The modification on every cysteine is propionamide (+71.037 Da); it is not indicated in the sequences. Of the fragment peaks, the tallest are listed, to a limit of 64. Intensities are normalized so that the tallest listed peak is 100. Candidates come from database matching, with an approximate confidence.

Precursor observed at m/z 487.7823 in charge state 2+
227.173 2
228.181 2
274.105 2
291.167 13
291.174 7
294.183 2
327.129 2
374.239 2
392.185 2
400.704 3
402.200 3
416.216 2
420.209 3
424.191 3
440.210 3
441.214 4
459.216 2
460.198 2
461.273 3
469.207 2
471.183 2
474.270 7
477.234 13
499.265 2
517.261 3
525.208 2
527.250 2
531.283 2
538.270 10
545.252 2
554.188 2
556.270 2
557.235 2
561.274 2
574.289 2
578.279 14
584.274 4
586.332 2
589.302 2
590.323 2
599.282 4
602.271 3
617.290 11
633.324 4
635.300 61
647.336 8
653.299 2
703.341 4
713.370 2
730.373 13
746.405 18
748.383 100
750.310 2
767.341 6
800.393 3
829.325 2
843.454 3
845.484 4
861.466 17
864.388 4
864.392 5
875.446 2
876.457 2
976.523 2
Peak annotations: 477.234 is y5 | 578.279 is y6 | 635.300 is y7 | 748.383 is y8 | 861.466 is y9 | 227.173 is b2 | 459.216 is y5-H2O | 460.198 is y5-NH3 | 617.290 is y7-H2O | 730.373 is y8-H2O | 843.454 is y9-H2O | 274.105 is internal SGE
What it could be: {"LLLGTSGEGK": 0.98}
Modified residues: none | Theoretical neutral mass: 973.5444 Da | Mass error: +5.8 ppm | Cleavages seen: 5 of 9 | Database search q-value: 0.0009 | Precursor neutral mass: 973.550 Da

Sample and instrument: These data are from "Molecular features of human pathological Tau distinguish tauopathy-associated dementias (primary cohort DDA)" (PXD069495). The sample is from Homo sapiens. Conditions of this sample: material: cerebral cortex; clinical group: chronic traumatic encephalopathy; extract: sarkosyl-insoluble fraction. The sample was digested using trypsin. The mass spectrometer was timsTOF Pro.